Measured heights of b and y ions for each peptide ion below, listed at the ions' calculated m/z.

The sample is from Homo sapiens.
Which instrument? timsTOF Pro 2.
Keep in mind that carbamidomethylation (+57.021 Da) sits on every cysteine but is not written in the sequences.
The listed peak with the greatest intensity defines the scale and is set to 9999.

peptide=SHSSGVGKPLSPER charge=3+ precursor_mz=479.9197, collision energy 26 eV
349.70 9999 [y6^2],
401.21 2419 [y3],
488.25 5727 [y4],
555.25 4194 [b6],
601.33 6450 [y5],
607.33 5644 [y12^2],
612.27 3791 [b7],
698.38 7582 [y6],
740.37 2580 [b8],
883.50 3466 [y8]

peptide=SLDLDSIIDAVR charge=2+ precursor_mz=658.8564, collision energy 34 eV
316.15 5000 [b3],
345.22 4707 [y3],
429.23 8310 [b4],
460.25 4853 [y4],
544.26 8969 [b5],
573.34 5737 [y5],
631.29 4707 [b6],
686.42 7353 [y6],
773.45 3896 [y7],
888.48 9999 [y8],
1001.56 4265 [y9],
1116.59 1985 [y10]

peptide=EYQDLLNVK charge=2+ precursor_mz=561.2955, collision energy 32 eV
246.18 4101 [y2],
293.11 1743 [b2],
360.22 7436 [y3],
473.31 6767 [y4],
536.20 3383 [b4],
586.39 7280 [y5],
649.28 3178 [b5],
701.42 6869 [y6],
762.37 1435 [b6],
829.48 9999 [y7],
992.54 5126 [y8]

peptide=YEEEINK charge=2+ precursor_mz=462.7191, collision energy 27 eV
261.16 2448 [y2],
293.11 1673 [b2],
374.24 2612 [y3],
422.16 2978 [b3],
503.28 2898 [y4],
551.20 5956 [b4],
632.32 9999 [y5],
664.28 4733 [b5],
761.37 8896 [y6]

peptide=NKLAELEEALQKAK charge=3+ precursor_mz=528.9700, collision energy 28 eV
243.15 7221 [b2],
346.24 926 [y3],
356.23 8241 [b3],
399.72 5834 [b7^2],
458.76 6757 [y8^2],
464.24 7221 [b8^2],
474.30 2685 [y4],
515.30 9999 [y9^2],
556.30 4167 [b10^2],
556.31 4353 [b5],
579.82 5649 [y10^2],
587.39 9535 [y5],
615.34 6020 [y11^2],
658.42 6386 [y6],
669.39 926 [b6],
671.88 6113 [y12^2],
735.93 2314 [y13^2],
787.47 6572 [y7],
798.44 3796 [b7],
916.51 4443 [y8],
927.48 6757 [b8],
998.52 5092 [b9],
1158.64 1852 [y10]